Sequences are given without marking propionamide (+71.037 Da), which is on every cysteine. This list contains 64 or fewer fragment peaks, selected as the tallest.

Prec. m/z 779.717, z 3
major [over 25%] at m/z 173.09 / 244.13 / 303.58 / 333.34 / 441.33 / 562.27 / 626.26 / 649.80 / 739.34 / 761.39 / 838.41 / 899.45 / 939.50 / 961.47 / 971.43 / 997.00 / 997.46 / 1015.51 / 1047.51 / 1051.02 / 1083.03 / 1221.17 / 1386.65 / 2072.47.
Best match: TAATALQEEREDAIVLCSM[Oxidation]AK (confidence 90%)
Calculated monoisotopic mass: 2336.1352 Da | Intensity explained: 64% | Bonds covered: 7 of 20 | Protein match: Isobutyryl-CoA dehydrogenase, mitochondrial (ACAD8, Q0NXR6) | Protein's organism: Bos taurus | Observed mass: 2336.129 Da | Stretches of unproven order: T1-A2, T4-A5, L6-A13, C17-K21
Peaks accounted for: 173.09: b(2), 244.13: b(3), 562.27: y(5)-CH4SO, 626.26: y(5), 649.80: b(12)-NH3²⁺, 739.34: y(6), 838.41: y(7), 961.47: y(16)²⁺, 1015.51: y(18)-CH4SO²⁺, 1047.51: y(18)²⁺, 1051.02: y(19)-CH4SO²⁺, 1083.03: y(19)²⁺, 1386.65: b(13)

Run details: The sample material stems from Bos taurus. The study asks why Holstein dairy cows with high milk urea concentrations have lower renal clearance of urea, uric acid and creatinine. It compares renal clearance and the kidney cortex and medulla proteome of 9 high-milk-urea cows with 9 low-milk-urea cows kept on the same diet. Experimental condition: strain: German Holstein; material: kidney cortex and medulla; medium: total mixed ration, 15% crude protein. The digest was prepared with trypsin. Instrument: Q Exactive HF.